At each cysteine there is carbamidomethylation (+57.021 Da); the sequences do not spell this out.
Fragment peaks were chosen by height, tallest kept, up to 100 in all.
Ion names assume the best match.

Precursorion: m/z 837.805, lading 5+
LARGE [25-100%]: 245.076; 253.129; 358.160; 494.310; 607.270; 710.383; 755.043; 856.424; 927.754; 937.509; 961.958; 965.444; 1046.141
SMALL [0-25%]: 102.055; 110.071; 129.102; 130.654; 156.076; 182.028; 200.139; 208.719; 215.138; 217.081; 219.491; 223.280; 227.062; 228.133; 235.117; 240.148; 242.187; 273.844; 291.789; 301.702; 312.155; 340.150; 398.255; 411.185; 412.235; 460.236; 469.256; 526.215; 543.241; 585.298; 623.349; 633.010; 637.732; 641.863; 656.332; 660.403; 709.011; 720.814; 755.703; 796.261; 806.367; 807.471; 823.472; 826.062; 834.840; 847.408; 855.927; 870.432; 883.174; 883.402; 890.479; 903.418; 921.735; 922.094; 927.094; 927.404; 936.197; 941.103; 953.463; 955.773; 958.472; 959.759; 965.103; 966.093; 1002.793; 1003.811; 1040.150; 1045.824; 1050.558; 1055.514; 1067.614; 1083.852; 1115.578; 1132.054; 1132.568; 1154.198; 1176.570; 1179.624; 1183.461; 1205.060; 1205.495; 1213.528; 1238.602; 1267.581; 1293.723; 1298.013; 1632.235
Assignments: y6 at 710.383, b17++ at 961.958, b2 at 245.076, y8 at 937.509, y19+++ at 755.043, y2 at 253.129, b3 at 358.160, b15++ 13C at 856.424, y4 at 494.310, y5 at 623.349, b15++ at 855.927, b27+++ at 1045.824, y7 at 823.472, a1 at 102.055, b17-NH3++ at 953.463, b26+++ at 1002.793, y8++ at 469.256, y7++ at 412.235, y10 at 1179.624, internal VPD at 312.155, internal NL at 228.133, b15-NH3++ at 847.408, b5 at 543.241, b3-H2O at 340.150, b25+++ at 965.103, b24+++ at 927.404, b6 at 656.332, imm(H) at 110.071, internal LK at 242.187, internal NL-CO at 200.139, b2-H2O at 227.062, y1 at 156.076, b5-NH3 at 526.215, y19++ at 1132.054, b4-H2O at 411.185, a2 at 217.081, y2-H2O at 235.117
Putative peptide: EDIANLADEFKDHLVPDPGCHYDQLIEINLSELKPH (good, 90%)
Mods: only the fixed ones
Calculated monoisotopic mass: 4184.0161 Da
Intensity explained: 51%
Organism: Homo sapiens

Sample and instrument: The sample under study is from Homo sapiens. Method used for fragmentation: HCD.